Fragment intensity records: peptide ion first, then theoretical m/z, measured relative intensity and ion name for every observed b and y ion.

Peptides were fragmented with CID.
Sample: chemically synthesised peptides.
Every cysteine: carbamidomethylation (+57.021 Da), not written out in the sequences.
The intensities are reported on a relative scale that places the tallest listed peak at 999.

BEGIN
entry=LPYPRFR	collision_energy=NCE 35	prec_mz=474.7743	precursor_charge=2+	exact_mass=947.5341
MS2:
(175.119, 120) (y1)
(211.144, 80) (b2)
(288.174, 160) (y4++)
(314.184, 40) (b5++)
(322.187, 60) (y2)
(369.706, 260) (y5++)
(374.207, 100) (b3)
(418.232, 999) (y6++)
(575.341, 260) (y4)
(627.361, 50) (b5)
(738.405, 110) (y5)
(774.430, 70) (b6)
(835.457, 20) (y6)
END

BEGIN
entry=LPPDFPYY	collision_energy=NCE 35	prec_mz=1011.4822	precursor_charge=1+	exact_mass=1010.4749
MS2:
(345.145, 20) (y2)
(423.224, 30) (b4)
(442.197, 180) (y3)
(570.292, 999) (b5)
(589.266, 210) (y4)
(667.345, 40) (b6)
(801.345, 330) (y6)
(830.408, 370) (b7)
(898.398, 779) (y7)
END

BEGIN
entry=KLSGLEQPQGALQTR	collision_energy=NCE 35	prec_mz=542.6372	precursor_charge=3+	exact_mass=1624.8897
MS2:
(175.119, 10) (y1)
(242.186, 10) (b2)
(259.158, 20) (y4++)
(276.167, 50) (y2)
(294.677, 10) (y5++)
(314.687, 10) (b6++)
(323.188, 20) (y6++)
(329.218, 20) (b3)
(378.716, 30) (b7++)
(387.217, 30) (y7++)
(404.225, 100) (y3)
(427.243, 110) (b8++)
(435.743, 999) (y8++)
(491.272, 230) (b9++)
(499.324, 130) (b5)
(517.309, 150) (y4)
(519.783, 50) (b10++)
(555.301, 70) (b11++)
(564.294, 30) (y10++)
(588.346, 60) (y5)
(611.843, 100) (b12++)
(620.836, 20) (y11++)
(628.366, 100) (b6)
(645.368, 340) (y6)
(649.347, 10) (y12++)
(675.872, 60) (b13++)
(692.863, 60) (y13++)
(726.396, 30) (b14++)
(749.405, 10) (y14++)
(756.425, 490) (b7)
(773.426, 30) (y7)
(853.478, 40) (b8)
(870.479, 100) (y8)
(981.536, 20) (b9)
END

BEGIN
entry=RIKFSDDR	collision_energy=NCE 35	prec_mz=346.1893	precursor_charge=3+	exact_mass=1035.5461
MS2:
(175.119, 363) (y1)
(199.647, 30) (b3++)
(246.606, 61) (y4++)
(270.192, 272) (b2)
(273.182, 969) (b4++)
(290.146, 908) (y2)
(316.698, 151) (b5++)
(320.140, 545) (y5++)
(374.211, 575) (b6++)
(384.188, 61) (y6++)
(398.287, 939) (b3)
(405.173, 454) (y3)
(431.725, 333) (b7++)
(440.730, 272) (y7++)
(492.205, 999) (y4)
(545.356, 30) (b4)
(639.273, 212) (y5)
END

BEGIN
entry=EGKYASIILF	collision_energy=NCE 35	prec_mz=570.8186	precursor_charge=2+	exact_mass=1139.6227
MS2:
(166.086, 140) (y1)
(279.170, 579) (y2)
(315.166, 60) (b3)
(375.195, 10) (b7++)
(392.254, 200) (y3)
(431.737, 390) (b8++)
(478.230, 30) (b4)
(488.279, 999) (b9++)
(505.338, 80) (y4)
(506.297, 40) (y9++)
(549.267, 190) (b5)
(592.370, 60) (y5)
(636.299, 50) (b6)
(663.408, 20) (y6)
(749.383, 220) (b7)
(826.471, 80) (y7)
(862.467, 859) (b8)
(975.551, 350) (b9)
END

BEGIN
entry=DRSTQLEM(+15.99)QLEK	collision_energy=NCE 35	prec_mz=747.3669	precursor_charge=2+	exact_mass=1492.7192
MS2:
(276.155, 80) (y2)
(359.167, 40) (b3)
(389.239, 120) (y3)
(460.215, 40) (b4)
(517.298, 80) (y4)
(568.287, 40) (y9++)
(588.274, 120) (b5)
(609.793, 120) (b10++)
(664.333, 120) (y5)
(674.314, 80) (b11++)
(689.853, 999) (y11++)
(701.358, 240) (b6)
(793.376, 80) (y6)
(830.400, 320) (b7)
(906.460, 80) (y7)
(977.436, 120) (b8)
(1105.494, 120) (b9)
(1218.578, 200) (b10)
(1222.598, 80) (y10)
(1347.621, 200) (b11)
END

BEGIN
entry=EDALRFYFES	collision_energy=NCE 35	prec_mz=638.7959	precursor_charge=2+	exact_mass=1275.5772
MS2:
(235.092, 80) (y2)
(245.077, 80) (b2)
(316.114, 40) (b3)
(382.161, 180) (y3)
(424.701, 40) (y6++)
(429.198, 40) (b4)
(448.219, 20) (b7++)
(481.243, 180) (y7++)
(516.761, 60) (y8++)
(521.753, 140) (b8++)
(545.224, 120) (y4)
(574.275, 120) (y9++)
(585.299, 360) (b5)
(586.275, 999) (b9++)
(692.293, 140) (y5)
(732.367, 120) (b6)
(848.394, 140) (y6)
(895.431, 420) (b7)
(961.478, 100) (y7)
(1032.515, 40) (y8)
(1042.499, 400) (b8)
(1171.542, 40) (b9)
END

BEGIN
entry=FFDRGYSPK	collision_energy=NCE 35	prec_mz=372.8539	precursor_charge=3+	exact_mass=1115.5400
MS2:
(147.113, 20) (y1)
(295.144, 80) (b2)
(331.198, 10) (y3)
(354.195, 70) (y6++)
(411.709, 779) (y7++)
(437.198, 10) (b7++)
(485.243, 999) (y8++)
(494.261, 20) (y4)
END

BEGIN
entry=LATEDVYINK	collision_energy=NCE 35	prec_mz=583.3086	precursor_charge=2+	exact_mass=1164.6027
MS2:
(185.128, 100) (b2)
(261.156, 160) (y2)
(286.176, 60) (b3)
(374.240, 150) (y3)
(415.219, 70) (b4)
(491.248, 659) (y8++)
(526.767, 40) (y9++)
(530.246, 110) (b5)
(537.303, 340) (y4)
(629.314, 150) (b6)
(636.372, 170) (y5)
(751.398, 380) (y6)
(792.377, 100) (b7)
(880.441, 220) (y7)
(905.461, 150) (b8)
(981.489, 999) (y8)
(1019.504, 60) (b9)
(1052.526, 90) (y9)
END